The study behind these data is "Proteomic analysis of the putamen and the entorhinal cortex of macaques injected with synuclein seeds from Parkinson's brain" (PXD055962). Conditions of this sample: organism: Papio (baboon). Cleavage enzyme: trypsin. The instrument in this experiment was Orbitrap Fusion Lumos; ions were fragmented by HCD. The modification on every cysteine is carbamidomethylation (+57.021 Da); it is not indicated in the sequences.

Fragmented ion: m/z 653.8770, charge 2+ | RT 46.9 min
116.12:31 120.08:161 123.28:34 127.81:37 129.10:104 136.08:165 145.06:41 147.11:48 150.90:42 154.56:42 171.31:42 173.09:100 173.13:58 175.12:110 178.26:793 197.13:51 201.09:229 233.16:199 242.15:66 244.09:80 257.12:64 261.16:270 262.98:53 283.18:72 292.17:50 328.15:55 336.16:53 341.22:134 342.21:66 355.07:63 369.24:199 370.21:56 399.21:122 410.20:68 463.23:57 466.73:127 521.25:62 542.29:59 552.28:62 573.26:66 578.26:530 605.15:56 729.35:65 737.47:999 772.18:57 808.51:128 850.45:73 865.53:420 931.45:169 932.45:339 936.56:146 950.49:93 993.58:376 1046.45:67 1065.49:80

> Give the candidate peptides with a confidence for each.
1) AELGAGAPPVVVAR (99%)

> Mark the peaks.
173.09 [a(2)], 175.12 [y(1)], 201.09 [b(2)], 242.15 [LGA internal], 257.12 [GAGA internal], 369.24 [y(7)^2+], 552.28 [b(7)-H2O], 737.47 [y(7)], 808.51 [y(8)], 865.53 [y(9)], 936.56 [y(10)], 993.58 [y(11)]

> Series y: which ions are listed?
y1, y7, y8, y9, y10 and y11.

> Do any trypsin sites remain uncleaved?
No missed sites.

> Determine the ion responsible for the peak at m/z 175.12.
m/z 175.12 is due to y(1), that is, the last residue (R), charge 1+.

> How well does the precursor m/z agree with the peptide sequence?
The calculated value is m/z 653.8775, and the resulting error is -0.8 ppm.